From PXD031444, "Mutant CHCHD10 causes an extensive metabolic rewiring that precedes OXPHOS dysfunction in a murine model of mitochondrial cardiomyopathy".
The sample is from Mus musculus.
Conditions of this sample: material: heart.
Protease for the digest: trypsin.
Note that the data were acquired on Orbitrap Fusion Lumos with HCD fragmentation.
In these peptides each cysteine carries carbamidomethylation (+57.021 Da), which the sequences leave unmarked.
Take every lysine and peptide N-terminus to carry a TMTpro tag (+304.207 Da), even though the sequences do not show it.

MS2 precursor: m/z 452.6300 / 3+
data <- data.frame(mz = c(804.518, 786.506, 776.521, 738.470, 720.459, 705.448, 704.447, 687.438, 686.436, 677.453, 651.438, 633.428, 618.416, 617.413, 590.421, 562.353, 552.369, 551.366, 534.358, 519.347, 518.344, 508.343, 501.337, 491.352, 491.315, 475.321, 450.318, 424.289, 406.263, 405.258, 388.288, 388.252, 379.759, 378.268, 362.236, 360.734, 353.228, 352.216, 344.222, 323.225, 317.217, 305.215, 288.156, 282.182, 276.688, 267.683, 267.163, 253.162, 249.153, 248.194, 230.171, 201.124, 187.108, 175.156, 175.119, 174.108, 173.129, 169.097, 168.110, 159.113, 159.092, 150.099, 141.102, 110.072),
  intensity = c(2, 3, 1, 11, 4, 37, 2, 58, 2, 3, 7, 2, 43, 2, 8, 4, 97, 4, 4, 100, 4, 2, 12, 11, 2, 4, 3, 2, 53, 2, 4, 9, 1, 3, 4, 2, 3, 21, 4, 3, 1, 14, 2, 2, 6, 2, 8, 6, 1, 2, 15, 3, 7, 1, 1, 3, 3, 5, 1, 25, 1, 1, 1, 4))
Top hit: TLVSVTK (confidence 99%)
Formula: C49[13C]14H112N10[15N]4O17
Monoisotopic mass: 1354.8681 Da
Backbone bonds with an ion: 5 of 6
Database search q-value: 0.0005
Taxon: Mus musculus
Order not shown by the fragments: T6-K7
What each peak is: [(552.369, "y2"), (276.688, "y2++"), (651.438, "y3"), (738.470, "y4"), (406.263, "b1"), (519.347, "b2"), (618.416, "b3"), (705.448, "b4"), (804.518, "b5"), (534.358, "y2-H2O"), (267.683, "y2-H2O++"), (633.428, "y3-H2O"), (317.217, "y3-H2O++"), (720.459, "y4-H2O"), (360.734, "y4-H2O++"), (501.337, "b2-H2O"), (687.438, "b4-H2O"), (786.506, "b5-H2O"), (378.268, "a1"), (491.352, "a2"), (590.421, "a3"), (677.453, "a4"), (776.521, "a5"), (159.113, "int VS-CO"), (169.097, "int VS-H2O"), (173.129, "int VT-CO"), (187.108, "int VS"), (201.124, "int VT"), (288.156, "int SVT"), (305.215, "intact tag")]